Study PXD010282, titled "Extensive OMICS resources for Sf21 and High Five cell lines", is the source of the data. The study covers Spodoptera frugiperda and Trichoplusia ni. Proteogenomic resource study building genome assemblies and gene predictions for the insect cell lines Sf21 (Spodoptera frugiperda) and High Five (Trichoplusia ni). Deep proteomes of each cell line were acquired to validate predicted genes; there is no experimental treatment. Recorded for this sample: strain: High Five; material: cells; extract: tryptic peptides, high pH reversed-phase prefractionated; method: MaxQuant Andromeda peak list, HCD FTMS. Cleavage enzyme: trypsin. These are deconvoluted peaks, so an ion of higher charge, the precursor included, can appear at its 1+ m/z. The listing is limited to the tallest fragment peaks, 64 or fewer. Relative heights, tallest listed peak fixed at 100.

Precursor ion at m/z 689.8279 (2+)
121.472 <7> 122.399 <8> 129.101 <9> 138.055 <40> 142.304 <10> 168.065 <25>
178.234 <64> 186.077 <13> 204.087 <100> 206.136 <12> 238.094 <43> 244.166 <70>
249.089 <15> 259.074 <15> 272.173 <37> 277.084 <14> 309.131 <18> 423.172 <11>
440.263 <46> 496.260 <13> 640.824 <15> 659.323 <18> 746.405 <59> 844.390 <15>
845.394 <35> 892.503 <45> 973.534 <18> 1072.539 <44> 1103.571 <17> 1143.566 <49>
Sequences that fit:
  M(+15.99)EENLSSTNLPK (confidence 90%)
PTMs: oxidation on M1 | Calculated monoisotopic mass: 1377.6446 Da | Precursor error: -2.4 ppm | Intensity explained: 23% | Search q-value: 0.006 | Organism: Trichoplusia ni
Matched peaks: y2 244.17; y7 746.41; y9 973.53; b2-H2O 259.07; a2 249.09; b2 277.08; y1-H2O 129.10